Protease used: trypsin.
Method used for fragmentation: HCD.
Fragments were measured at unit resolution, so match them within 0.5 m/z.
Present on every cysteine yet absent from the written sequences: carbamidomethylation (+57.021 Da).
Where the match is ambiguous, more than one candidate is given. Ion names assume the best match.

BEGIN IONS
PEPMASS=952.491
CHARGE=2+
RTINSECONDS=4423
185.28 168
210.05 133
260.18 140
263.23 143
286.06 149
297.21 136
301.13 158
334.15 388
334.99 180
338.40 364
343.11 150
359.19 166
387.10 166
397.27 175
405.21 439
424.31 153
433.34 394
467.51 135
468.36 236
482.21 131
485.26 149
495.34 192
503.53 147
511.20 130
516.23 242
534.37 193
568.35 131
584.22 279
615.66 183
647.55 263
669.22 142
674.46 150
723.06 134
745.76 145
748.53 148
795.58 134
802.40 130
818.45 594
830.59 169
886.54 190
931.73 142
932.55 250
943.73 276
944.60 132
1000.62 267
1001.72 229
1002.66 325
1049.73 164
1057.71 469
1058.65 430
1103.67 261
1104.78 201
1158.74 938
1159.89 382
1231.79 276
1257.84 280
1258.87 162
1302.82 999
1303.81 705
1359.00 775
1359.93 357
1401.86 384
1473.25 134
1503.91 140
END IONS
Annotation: y11 = 1000.62, y12 +G = 1057.71, y13 +T = 1158.74, y14 +V = 1257.84, y15 +T = 1359.00, b2 +FD = 263.23, b3 +A = 334.15, b4 +V = 433.34, b6 +IT = 647.55, a14 = 1231.79, y9 or b9-H2O = 886.54, y13 iso1 = 1159.89, y14 iso1 = 1258.87, y15 iso1 = 1359.93
Best match: FDAVITVTGGGPSGQADAIK (secure, 99%)
Modified residues: none
Theoretical neutral mass: 1902.9687 Da
Intensity explained: 32%
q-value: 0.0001
Source protein: Small ribosomal subunit protein uS9 (rpsI, Q9RXY0)
Position in protein: 64-83
Observed mass: 1902.967 Da
Order not shown by the fragments: F1-D2, G10-K20